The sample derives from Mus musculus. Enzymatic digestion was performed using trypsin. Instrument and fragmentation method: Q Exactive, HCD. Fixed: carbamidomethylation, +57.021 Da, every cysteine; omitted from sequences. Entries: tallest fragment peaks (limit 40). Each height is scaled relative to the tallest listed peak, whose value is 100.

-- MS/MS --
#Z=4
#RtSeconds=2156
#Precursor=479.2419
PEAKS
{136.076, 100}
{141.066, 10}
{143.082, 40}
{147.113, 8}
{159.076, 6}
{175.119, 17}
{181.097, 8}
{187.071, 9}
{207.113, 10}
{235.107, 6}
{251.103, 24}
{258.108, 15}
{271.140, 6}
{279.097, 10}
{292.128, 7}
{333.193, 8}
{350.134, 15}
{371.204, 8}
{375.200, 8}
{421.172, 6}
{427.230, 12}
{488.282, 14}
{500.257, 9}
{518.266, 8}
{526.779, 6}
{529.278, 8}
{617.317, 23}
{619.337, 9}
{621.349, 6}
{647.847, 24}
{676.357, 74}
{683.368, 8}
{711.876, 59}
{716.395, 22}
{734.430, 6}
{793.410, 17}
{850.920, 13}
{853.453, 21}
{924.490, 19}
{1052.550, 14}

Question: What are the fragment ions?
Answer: 136.08 is Y immonium; 143.08 is b2; 159.08 is int(AD-CO); 175.12 is y1; 187.07 is int(AD); 207.11 is int(YA-CO); 235.11 is int(YA); 251.10 is int(DY-CO); 258.11 is int(AAD); 279.10 is int(DY); 292.13 is int(YAG); 350.13 is int(ADY); 371.20 is int(K[GG]Q); 375.20 is y3; 421.17 is int(AADY); 427.23 is y7(2+); 488.28 is y4; 518.27 is y9-NH3(2+); 526.78 is y9(2+); 529.28 is y13(3+); 647.85 is y10(2+); 676.36 is y11(2+); 711.88 is y12(2+); 716.40 is y6; 793.41 is y13(2+); 850.92 is y14(2+); 853.45 is y7; 924.49 is y8; 1052.55 is y9

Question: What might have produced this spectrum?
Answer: AAADYAGK[GG]QAHVELAER
Match confidence: very strong

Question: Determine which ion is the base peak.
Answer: m/z 136.076 = Y immonium; the immonium ion of tyrosine.

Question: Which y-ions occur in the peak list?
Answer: y1, y3, y4, y6, y7, y8, y9, y10, y11, y12, y13 and y14.